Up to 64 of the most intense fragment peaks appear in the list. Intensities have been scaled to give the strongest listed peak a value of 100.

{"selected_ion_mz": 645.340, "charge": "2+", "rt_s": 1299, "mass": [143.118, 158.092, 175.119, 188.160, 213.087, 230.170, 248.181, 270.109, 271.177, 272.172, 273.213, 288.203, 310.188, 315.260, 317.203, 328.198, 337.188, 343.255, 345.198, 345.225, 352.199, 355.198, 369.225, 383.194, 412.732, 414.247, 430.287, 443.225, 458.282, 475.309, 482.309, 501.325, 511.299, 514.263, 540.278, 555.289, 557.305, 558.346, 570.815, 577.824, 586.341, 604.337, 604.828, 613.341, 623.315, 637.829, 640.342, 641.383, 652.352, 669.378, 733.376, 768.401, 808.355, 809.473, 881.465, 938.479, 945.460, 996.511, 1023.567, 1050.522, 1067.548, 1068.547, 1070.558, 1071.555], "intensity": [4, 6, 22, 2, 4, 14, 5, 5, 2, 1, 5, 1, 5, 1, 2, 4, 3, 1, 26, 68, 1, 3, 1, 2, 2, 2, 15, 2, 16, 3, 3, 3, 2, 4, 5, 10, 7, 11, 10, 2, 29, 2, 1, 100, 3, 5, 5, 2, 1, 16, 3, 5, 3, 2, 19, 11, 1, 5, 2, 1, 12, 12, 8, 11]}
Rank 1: (tmt)-DIQM(ox)PDGIR, probability 0.99
Share of listed intensity explained: 70%; Bonds covered: 7 of 8; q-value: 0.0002; Protein match: Cytoplasmic dynein 1 heavy chain 1 (Dync1h1, P38650); Organism: Rattus norvegicus; Neutral mass: 1288.665 Da; Residues whose order the peaks leave open: P5-D6
Identified fragments: 613.341 = precursor-CH4SO 2+, 345.225 = y3, 586.341 = b3, 345.198 = b1, 175.119 = y1, 669.378 = b4-CH4SO, 458.282 = b2, 430.287 = a2, 230.170 = tag ion, 558.346 = a3, 938.479 = b7-CH4SO, 557.305 = y5, 158.092 = y1-NH3, 270.109 = int. PDG, 768.401 = y7-CH4SO, 640.342 = y6-CH4SO, 540.278 = y5-NH3, 213.087 = int. PD, 328.198 = y3-NH3, 733.376 = b4, 317.203 = a1, 443.225 = y4-NH3, 271.177 = y2-NH3, 383.194 = int. PDGI, 945.460 = b6, 288.203 = y2

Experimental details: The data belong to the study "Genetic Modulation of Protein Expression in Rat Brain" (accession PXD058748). Sample from Rattus norvegicus. Recorded for this sample: material: whole brain. enzyme=trypsin. MS2 spectra: HCD, acquired on Orbitrap Fusion.